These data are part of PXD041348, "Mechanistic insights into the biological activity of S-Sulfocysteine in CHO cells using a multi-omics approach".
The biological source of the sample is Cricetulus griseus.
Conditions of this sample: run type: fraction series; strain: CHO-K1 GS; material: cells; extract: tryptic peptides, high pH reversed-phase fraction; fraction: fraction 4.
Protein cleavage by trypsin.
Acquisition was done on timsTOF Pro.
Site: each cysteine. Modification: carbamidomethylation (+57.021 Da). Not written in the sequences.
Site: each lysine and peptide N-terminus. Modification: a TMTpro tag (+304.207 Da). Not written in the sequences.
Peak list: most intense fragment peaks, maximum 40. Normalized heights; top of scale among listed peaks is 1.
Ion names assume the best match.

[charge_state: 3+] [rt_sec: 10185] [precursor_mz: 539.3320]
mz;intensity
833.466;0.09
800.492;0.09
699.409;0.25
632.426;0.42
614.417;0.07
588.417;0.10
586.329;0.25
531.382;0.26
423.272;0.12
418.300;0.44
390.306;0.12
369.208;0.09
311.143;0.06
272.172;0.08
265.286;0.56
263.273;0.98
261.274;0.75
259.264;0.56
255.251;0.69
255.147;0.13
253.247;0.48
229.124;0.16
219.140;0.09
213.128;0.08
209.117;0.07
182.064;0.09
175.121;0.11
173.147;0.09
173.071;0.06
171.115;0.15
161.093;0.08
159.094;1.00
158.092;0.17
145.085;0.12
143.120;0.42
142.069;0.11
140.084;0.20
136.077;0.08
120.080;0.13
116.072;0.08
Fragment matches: y1 175.121 | y2 272.172 | y6 586.329 | y7 699.409 | b1 418.300 | b2 531.382 | b3 632.426 | y1-NH3 158.092 | y2-NH3 255.147 | b3-H2O 614.417 | b4-H2O 800.492 | a1 390.306 | Imm-W 159.094
Best candidate: LLTWVIGIGSPR (99%)
Modifications: only the fixed ones
Chemical formula: C70[13C]7H127N17[15N]2O18
Theoretical neutral mass: 1614.9782 Da
Error: -2.5 ppm
Matched intensity: 35%
Backbone bonds with an ion: 7 of 11
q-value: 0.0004
Observed mass: 1614.974 Da
Order not fixed by the main ion series: W4-V5, G7-S10